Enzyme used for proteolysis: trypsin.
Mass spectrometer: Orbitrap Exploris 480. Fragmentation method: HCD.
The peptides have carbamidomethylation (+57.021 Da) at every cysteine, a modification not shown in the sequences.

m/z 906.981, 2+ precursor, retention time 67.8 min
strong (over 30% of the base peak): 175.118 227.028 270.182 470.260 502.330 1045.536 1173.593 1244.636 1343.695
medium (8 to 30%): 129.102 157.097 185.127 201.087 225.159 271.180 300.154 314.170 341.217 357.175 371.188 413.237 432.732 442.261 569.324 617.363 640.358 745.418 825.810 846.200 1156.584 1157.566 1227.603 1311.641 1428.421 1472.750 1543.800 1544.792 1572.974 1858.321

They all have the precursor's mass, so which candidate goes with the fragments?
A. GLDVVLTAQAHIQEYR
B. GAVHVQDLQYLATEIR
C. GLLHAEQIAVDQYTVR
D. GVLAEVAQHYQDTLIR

Option D, GVLAEVAQHYQDTLIR. For the b and y ions, the match counts are 1 for A, 1 for B, 1 for C and 17 for D.

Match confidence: 99%
Peak annotations:
129.10	a2
157.10	b2
175.12	y1
185.13	internal LA
201.09	internal AE
270.18	b3
271.18	y2-17
300.15	internal AEV
314.17	internal LAE
341.22	b4
413.24	internal VLAE
442.26	a5
470.26	b5
502.33	y4
569.32	b6
617.36	y5
640.36	b7
745.42	y6
1045.54	y8
1156.58	y9-17
1173.59	y9
1227.60	y10-17
1244.64	y10
1311.64	b12
1343.70	y11
1472.75	y12
1543.80	y13
1544.79	y13 M+1